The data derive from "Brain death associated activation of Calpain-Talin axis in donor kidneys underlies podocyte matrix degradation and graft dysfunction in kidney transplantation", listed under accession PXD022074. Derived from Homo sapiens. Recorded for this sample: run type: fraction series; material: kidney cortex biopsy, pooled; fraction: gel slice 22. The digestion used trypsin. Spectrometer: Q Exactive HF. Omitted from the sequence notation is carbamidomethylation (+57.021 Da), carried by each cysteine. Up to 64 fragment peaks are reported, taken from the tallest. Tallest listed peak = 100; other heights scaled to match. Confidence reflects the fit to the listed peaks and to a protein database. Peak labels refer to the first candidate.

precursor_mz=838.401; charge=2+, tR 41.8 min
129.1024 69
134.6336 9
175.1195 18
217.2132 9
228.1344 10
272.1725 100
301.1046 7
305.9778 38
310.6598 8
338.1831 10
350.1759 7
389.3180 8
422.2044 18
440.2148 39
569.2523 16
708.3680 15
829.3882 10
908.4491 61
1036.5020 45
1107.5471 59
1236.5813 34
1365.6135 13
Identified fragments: 175.1195 y1 +R, 338.1831 y2 +Y, 708.3680 y5 +IEQ, 908.4491 y7 +AE, 1036.5020 y8 +Q, 1107.5471 y9 +A, 1236.5813 y10 +E, 1365.6135 y11 +E, 440.2148 b4, 569.2523 b5 +E, 422.2044 b4-H2O, 829.3882 precursor-H2O^2
Top hit: (-17.03)-QAKEEAQAEIEQYR
Certainty: confident, 99%
Formula: C71H110N20O27
Calculated monoisotopic mass: 1674.7849 Da
Bonds covered: 8 of 13
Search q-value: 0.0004
From protein: V-type proton ATPase subunit G 1 (ATP6V1G1, O75348)
Organism: Homo sapiens
Neutral mass: 1674.787 Da
Stretches of unproven order: Q1-K3, A8-E9, I10-Q12